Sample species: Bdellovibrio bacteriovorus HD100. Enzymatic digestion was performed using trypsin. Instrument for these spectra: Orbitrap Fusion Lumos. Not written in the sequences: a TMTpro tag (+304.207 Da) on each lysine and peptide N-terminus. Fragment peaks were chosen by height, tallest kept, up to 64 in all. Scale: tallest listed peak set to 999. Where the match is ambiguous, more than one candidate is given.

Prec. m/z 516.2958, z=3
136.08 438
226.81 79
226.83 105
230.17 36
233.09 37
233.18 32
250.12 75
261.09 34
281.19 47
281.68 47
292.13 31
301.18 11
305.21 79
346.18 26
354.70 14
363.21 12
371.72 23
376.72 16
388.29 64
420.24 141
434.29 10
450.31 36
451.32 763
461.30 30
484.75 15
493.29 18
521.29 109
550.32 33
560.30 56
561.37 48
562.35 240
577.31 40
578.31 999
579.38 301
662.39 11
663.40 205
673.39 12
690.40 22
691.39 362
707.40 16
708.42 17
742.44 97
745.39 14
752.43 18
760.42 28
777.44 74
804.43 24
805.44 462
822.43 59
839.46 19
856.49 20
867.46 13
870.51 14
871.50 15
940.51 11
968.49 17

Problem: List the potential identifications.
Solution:
- DTGLNYQK (99%)

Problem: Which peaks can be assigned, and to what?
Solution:
136.08	immonium Y
281.68	y(2)-NH3++
292.13	YQ internal
305.21	cleaved tag
363.21	y(3)-NH3++
371.72	y(3)++
420.24	b(1)
434.29	y(1)-NH3
451.32	y(1)
493.29	a(2)
521.29	b(2)
550.32	a(3)
560.30	b(3)-H2O
561.37	y(2)-H2O
562.35	y(2)-NH3
578.31	b(3)
579.38	y(2)
663.40	a(4)
673.39	b(4)-H2O
691.39	b(4)
742.44	y(3)
777.44	a(5)
805.44	b(5)
839.46	y(4)-NH3
856.49	y(4)
940.51	a(6)
968.49	b(6)